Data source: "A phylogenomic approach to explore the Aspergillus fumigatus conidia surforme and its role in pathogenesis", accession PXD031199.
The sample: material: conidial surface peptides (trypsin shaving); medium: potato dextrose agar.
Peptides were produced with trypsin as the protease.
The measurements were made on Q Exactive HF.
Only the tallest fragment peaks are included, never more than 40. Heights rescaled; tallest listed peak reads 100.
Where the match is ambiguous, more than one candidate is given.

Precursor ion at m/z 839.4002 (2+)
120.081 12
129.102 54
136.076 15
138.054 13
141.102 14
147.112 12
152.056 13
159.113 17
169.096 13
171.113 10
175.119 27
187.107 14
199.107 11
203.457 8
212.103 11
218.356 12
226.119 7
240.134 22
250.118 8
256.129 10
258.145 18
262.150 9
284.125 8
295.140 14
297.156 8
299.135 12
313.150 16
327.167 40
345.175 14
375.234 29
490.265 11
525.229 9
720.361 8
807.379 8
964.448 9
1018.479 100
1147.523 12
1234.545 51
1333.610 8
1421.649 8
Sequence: SGISVSEPNSTEDISR (confidence 0.99)
Calculated monoisotopic mass: 1676.7853 Da; Matched intensity: 62%; Backbone bonds with an ion: 11 of 15
What each peak is: 159.113 is SV-CO internal, 169.096 is SV-H2O internal, 171.113 is GI internal, 175.119 is y1, 187.107 is SV internal, 212.103 is PN internal, 240.134 is b3-H2O, 258.145 is b3, 262.150 is y2, 299.135 is PNS internal, 327.167 is b4-H2O, 345.175 is b4, 375.234 is y3, 490.265 is y4, 720.361 is y6, 807.379 is y7, 1018.479 is y9, 1147.523 is y10, 1234.545 is y11, 1333.610 is y12